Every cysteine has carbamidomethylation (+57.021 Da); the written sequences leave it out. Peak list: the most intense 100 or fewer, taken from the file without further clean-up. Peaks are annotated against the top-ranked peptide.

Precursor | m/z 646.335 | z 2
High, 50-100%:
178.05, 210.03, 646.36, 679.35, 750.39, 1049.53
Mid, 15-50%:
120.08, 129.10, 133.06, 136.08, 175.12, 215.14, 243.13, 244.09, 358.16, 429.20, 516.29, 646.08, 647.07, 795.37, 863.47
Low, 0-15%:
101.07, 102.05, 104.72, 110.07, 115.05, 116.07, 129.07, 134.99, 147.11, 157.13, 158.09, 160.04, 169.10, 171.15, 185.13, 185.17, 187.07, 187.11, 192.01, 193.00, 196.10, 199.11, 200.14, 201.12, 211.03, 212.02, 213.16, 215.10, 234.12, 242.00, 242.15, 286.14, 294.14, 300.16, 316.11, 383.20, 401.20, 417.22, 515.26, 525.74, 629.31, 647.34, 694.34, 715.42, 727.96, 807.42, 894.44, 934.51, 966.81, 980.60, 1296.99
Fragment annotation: 175.12 [y1 +R] | 417.22 [y3 +NQ] | 516.29 [y4 +V] | 679.35 [y5 +Y] | 750.39 [y6 +A] | 863.47 [y7 +L] | 934.51 [y8 +A] | 1049.53 [y9 +D] | 243.13 [b2 +LE] | 358.16 [b3 +D] | 429.20 [b4 +A] | 158.09 [y1-NH3] | 215.14 [a2] | 401.20 [a4] | 157.13 [internal-AL-CO] | 185.13 [internal-AL] | 187.07 [internal-DA] | 300.16 [internal-DAL] | 316.11 [internal-EDA] | 101.07 [imm. Q] | 102.05 [imm. E] | 136.08 [imm. Y]
Candidate peptides: {"LEDALAYVNQR": "99%"}
Elemental formula: C56H90N16O19
Share of listed intensity explained: 46%
Residues whose order the peaks leave open: L1-E2, N9-Q10

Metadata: Peptides were produced with trypsin as the protease. These spectra were measured on Orbitrap Fusion. Processing: isotope clusters collapsed and converted to charge 1; other peaks left as measured.